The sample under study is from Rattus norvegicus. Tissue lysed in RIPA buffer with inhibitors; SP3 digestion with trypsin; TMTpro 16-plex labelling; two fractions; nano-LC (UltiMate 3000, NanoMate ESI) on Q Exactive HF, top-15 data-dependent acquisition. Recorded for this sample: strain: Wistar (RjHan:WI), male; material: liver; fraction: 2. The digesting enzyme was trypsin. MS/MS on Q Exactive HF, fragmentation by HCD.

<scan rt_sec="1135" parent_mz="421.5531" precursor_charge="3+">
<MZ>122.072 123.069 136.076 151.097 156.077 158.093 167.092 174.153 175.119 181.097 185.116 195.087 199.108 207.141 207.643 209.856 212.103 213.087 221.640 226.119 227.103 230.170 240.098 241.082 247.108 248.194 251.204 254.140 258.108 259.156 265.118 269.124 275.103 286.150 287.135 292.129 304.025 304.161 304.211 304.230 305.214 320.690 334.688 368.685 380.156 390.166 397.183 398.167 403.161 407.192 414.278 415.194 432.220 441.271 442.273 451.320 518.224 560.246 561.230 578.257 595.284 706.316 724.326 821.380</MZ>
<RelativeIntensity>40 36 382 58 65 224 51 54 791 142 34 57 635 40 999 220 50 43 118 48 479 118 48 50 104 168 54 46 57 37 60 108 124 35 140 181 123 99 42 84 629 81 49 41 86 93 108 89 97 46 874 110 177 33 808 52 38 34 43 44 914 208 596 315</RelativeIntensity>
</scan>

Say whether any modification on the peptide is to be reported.
Yes. What should be reported: a TMTpro tag on the N-terminus.

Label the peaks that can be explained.
175.119 is y1, 304.161 is y2, 432.220 is y3, 595.284 is y4, 724.326 is y5, 821.380 is y6, 442.273 is b1, 221.640 is b1++, 334.688 is b3++, 158.093 is y1-NH3, 286.150 is y2-H2O, 287.135 is y2-NH3, 415.194 is y3-NH3, 578.257 is y4-NH3, 706.316 is y5-H2O, 414.278 is a1, 199.108 is int(PE-CO), 227.103 is int(PE), 240.098 is int(QE-H2O), 258.108 is int(QE), 292.129 is int(YQ), 390.166 is int(PEY), 518.224 is int(PEYQ), 136.076 is Y immonium, 305.214 is whole tag

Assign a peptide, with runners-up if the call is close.
* (tmtpro)-HPEYQER (high)